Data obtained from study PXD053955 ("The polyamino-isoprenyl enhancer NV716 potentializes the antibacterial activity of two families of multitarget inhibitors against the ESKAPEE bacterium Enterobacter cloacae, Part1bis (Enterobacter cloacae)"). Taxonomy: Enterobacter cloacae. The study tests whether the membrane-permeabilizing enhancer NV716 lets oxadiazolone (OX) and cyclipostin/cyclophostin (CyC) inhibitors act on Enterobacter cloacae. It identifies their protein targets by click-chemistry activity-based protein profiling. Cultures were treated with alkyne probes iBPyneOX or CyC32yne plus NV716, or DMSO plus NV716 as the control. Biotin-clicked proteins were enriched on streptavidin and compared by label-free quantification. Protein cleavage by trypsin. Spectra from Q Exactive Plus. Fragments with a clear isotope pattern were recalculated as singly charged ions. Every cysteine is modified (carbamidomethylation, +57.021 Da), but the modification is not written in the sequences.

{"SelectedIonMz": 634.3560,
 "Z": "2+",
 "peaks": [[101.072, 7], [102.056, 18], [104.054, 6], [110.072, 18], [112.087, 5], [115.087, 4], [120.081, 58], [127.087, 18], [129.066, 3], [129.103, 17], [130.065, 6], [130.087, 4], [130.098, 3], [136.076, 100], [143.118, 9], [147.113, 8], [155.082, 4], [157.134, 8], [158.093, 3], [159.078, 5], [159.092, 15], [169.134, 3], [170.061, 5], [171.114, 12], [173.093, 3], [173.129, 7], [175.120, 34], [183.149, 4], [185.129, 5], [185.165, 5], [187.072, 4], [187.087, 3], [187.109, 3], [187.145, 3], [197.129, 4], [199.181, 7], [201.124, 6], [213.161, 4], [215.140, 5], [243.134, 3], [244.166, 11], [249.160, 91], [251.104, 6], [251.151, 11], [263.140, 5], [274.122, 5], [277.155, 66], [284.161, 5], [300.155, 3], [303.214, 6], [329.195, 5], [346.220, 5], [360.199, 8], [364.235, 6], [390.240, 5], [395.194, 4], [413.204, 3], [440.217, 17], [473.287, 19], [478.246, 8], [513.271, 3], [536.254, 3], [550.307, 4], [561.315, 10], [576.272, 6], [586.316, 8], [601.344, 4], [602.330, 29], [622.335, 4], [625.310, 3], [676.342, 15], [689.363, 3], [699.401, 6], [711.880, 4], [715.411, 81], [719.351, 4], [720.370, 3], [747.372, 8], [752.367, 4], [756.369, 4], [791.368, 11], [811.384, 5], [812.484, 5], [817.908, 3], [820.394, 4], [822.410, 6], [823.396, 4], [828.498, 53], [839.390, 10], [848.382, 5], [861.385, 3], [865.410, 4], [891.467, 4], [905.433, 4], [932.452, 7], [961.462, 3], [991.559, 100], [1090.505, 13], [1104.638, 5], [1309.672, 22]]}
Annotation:
175.12 → y1
360.20 → y3
473.29 → y4
602.33 → y5
715.41 → y6
828.50 → y7
991.56 → y8
1104.64 → y9
277.16 → b2
440.22 → b3
158.09 → y1-NH3
249.16 → a2
143.12 → int(LG-CO)
171.11 → int(LG)
215.14 → int(IE-CO)
243.13 → int(IE)
300.16 → int(ELG)
390.24 → int(LYI)
101.07 → imm Q
102.06 → imm E
112.09 → imm R-NH3
136.08 → imm Y
Possible sequences:
  YLYIIELGQR (very strong)
Mods: none
Formula: C60H94N14O16
Monoisotopic mass: 1266.6972 Da
Precursor mass error: +0.2 ppm
Share of listed intensity explained: 56%
Bonds covered: 8 of 9
Protein match: Cysteine desulfuration protein SufE (sufE, A0A330GB42)
Organism: Enterobacter cloacae
Observed mass: 1266.697 Da
Stretches of unproven order: G8-Q9